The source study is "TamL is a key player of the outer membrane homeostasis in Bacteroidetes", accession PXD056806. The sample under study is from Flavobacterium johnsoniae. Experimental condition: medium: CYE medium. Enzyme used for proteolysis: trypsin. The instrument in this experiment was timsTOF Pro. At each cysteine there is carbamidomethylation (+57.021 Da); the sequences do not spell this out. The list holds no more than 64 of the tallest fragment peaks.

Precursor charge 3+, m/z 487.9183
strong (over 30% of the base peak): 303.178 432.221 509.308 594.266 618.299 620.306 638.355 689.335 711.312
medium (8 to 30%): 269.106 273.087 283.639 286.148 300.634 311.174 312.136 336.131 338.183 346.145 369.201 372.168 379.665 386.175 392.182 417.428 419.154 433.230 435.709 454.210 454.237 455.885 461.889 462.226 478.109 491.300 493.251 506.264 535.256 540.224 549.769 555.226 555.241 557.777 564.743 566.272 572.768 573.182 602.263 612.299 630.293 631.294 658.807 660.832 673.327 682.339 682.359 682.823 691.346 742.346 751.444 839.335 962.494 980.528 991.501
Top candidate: VYGYNNIEFSKK 0.90
Calculated monoisotopic mass: 1460.7300 Da
Precursor mass error: +2.1 ppm
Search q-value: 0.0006
Source protein: Phenylalanine--tRNA ligase beta subunit (pheT, A0A1M5SIL1)
Location: 481-492
Measured neutral mass: 1460.733 Da
Order taken from the database: V1-N6, F9-K12
Annotated peaks: y4 509.308; y5 +E 638.355; y6 +I 751.444; b6 711.312; y4-H2O 491.300; y8-NH3 962.494; y11-NH3^2 673.327